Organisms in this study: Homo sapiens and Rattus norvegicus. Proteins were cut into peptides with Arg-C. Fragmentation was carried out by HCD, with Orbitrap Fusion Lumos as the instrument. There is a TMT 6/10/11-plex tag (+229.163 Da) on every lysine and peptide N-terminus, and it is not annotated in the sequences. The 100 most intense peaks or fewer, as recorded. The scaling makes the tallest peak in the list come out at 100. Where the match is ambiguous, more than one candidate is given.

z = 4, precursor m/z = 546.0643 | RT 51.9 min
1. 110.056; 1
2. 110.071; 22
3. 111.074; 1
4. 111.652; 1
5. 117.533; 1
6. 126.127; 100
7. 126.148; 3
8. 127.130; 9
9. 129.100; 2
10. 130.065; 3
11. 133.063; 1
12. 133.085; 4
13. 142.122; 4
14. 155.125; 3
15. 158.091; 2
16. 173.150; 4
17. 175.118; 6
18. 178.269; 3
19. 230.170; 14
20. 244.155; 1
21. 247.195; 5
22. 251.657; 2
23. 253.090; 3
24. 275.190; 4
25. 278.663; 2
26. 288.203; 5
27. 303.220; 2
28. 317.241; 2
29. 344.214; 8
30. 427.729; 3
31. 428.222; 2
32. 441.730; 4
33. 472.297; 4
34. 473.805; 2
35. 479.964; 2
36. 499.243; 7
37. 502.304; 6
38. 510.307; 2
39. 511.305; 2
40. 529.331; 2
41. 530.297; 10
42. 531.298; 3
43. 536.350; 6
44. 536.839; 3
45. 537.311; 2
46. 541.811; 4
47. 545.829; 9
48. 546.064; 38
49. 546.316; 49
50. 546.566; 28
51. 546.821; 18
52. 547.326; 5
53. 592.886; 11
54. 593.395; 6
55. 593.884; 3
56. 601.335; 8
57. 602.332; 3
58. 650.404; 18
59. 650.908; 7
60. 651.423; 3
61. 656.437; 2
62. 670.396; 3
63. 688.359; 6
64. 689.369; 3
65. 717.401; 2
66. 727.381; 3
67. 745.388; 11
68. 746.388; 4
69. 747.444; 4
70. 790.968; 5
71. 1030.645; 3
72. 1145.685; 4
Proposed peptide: NWASGHDLQGKLQLR
Est. probability: 99%
Modifications: only the fixed ones; Calculated mass: 2180.2220 Da; Mass error: +2.8 ppm; Intensity explained: 78%; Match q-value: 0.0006; From protein: NADH dehydrogenase [ubiquinone] 1 alpha subcomplex subunit 7 (NDUFA7, O95182); Species: Homo sapiens; Observed mass: 2180.228 Da; Residues the ladder does not order: Q9-Q13
Ion assignments:
| m/z | ion |
|---|---|
| 110.071 | immonium H |
| 111.074 | immonium H isotope |
| 126.127 | reporter |
| 127.130 | reporter |
| 158.091 | y1-NH3 |
| 175.118 | y1 |
| 230.170 | intact tag |
| 288.203 | y2 |
| 344.214 | b1 |
| 441.730 | b6++ |
| 499.243 | b7++ |
| 502.304 | a2 |
| 530.297 | b2 |
| 531.298 | b2 isotope |
| 536.350 | y7++ |
| 541.811 | prec-NH3++++ |
| 546.064 | prec++++ |
| 546.316 | prec++++ isotope |
| 546.566 | prec++++ 2nd isotope |
| 546.821 | prec++++ 3rd isotope |
| 592.886 | y8++ |
| 601.335 | b3 |
| 650.404 | y9++ |
| 650.908 | y9++ isotope |
| 656.437 | LQGK internal |
| 688.359 | b4 |
| 689.369 | b4 isotope |
| 727.381 | b5-H2O |
| 745.388 | b5 |
| 746.388 | b5 isotope |
| 747.444 | y11++ |
| 790.968 | y12++ |